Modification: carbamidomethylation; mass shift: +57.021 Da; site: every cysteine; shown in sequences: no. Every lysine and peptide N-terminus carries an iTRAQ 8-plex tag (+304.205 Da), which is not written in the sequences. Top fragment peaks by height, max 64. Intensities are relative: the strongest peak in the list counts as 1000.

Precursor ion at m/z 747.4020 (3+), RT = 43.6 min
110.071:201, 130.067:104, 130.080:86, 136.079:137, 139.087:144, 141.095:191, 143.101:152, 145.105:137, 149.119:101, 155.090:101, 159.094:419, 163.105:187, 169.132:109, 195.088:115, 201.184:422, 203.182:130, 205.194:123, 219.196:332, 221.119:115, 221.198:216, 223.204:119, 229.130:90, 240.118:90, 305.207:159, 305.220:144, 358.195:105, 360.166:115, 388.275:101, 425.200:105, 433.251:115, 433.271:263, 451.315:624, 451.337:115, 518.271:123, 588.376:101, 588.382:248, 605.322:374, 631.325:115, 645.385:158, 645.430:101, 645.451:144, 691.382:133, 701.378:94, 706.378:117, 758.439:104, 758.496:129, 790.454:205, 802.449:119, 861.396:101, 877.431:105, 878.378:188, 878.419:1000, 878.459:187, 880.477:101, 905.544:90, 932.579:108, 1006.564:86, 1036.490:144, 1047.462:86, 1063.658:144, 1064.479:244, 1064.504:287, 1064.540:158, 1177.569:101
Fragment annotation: 451.32 -> y1 +K | 588.38 -> y2 +H | 758.50 -> y4 +LG | 905.54 -> y5 +F | 433.27 -> b1 +Q | 605.32 -> b3 +GD | 706.38 -> b4 +T | 878.42 -> b6 +GD | 1064.50 -> b7 +W | 1177.57 -> b8 +I | 861.40 -> b6-NH3 | 1047.46 -> b7-NH3 | 110.07 -> immonium H | 159.09 -> immonium W
Peptide candidates:
* QGDTGDWIGTFLGHK: secure, 99%
Modified residues: only the fixed ones; Chemical formula: C87[13C]14H154N26[15N]2O29; Matched intensity: 35%; Cleavages seen: 10 of 14; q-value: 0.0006; Protein: Serine-threonine kinase receptor-associated protein (STRAP, A0ABI7Z2K7); Observed mass: 2239.184 Da

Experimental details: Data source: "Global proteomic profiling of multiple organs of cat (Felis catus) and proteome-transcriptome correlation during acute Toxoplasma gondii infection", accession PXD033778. The material is from Felis catus. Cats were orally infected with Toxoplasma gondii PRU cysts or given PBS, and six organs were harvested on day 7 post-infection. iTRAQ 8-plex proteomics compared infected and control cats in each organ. Sample details: time: 7 days post-infection. Proteins were subjected to digestion with trypsin. Spectra were acquired on TripleTOF 5600.